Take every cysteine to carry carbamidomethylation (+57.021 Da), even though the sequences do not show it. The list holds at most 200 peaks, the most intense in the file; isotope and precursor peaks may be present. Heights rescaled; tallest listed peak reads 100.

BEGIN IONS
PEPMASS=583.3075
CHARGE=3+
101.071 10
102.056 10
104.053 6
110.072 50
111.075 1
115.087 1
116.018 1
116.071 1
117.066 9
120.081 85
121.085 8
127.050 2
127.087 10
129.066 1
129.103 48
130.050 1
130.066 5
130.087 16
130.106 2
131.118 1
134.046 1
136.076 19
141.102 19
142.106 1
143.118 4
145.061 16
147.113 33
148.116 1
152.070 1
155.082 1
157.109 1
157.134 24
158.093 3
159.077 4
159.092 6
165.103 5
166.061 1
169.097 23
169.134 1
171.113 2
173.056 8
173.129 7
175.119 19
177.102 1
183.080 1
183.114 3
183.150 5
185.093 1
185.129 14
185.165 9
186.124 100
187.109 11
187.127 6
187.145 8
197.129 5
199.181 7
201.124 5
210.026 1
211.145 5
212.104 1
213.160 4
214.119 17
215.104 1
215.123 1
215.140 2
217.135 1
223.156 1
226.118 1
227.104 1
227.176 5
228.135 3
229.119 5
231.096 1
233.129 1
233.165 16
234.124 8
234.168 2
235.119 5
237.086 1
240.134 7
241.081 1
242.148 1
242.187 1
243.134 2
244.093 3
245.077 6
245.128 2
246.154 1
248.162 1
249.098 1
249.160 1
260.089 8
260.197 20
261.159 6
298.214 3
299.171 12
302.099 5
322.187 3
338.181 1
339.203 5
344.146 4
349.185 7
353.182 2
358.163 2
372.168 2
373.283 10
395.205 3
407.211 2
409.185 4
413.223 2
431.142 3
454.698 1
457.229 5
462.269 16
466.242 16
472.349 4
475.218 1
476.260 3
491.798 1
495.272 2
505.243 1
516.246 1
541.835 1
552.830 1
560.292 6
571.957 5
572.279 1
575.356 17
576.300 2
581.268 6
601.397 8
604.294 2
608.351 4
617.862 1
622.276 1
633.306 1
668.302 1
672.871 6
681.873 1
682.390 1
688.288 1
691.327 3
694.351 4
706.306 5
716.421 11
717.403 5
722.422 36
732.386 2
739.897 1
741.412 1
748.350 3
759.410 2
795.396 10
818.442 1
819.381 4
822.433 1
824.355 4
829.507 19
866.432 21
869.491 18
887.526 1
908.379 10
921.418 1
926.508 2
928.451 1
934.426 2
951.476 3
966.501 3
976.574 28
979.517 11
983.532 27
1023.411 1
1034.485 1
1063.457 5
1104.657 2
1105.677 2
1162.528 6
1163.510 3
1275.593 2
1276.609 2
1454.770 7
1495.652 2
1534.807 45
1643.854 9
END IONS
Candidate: NVGDEEKFLDEVLLK
Confidence in the match: near certain, 99%
Modified residues: none
Molecular formula: C78H126N18O27
Calculated mass: 1746.9040 Da
Precursor error: -1.9 ppm
Matched intensity: 39%
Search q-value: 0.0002
Protein: EF-hand domain-containing protein (Tb11.02.4320, Q385C3)
Position in protein: 726-740
Protein's organism: Trypanosoma brucei
Residues the ladder does not order: N1-V2, G3-D4
Assignments:
Imm-E: 102.056
Imm-F: 120.081
Imm-F isotope: 121.085
y(1)-H2O: 129.103
y(1)-NH3: 130.087
y(1): 147.113
y(1) isotope: 148.116
a(2): 186.124
a(2) isotope: 187.127
y(3)(2+): 187.145
b(2): 214.119
b(2) isotope: 215.123
y(2)-H2O: 242.187
y(2): 260.197
int(GDE): 302.099
int(DEV): 344.146
int(LDE): 358.163
y(3): 373.283
int(GDEE): 431.142
int(LDEV): 457.229
y(4): 472.349
y(9)(2+): 552.830
y(5): 601.397
y(10)-H2O(2+): 608.351
y(11)-H2O(2+): 672.871
y(11)(2+): 681.873
y(6): 716.421
y(7): 829.507
y(8): 976.574
y(9): 1104.657
y(13): 1534.807

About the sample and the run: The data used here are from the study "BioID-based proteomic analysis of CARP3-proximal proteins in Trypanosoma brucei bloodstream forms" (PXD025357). Derived from Trypanosoma brucei. Experimental condition: material: cells; time: bloodstream form. The enzyme used for digestion was trypsin. Data acquired on Q Exactive. Fragment m/z values are singly charged equivalents where a charge could be assigned, and as recorded otherwise.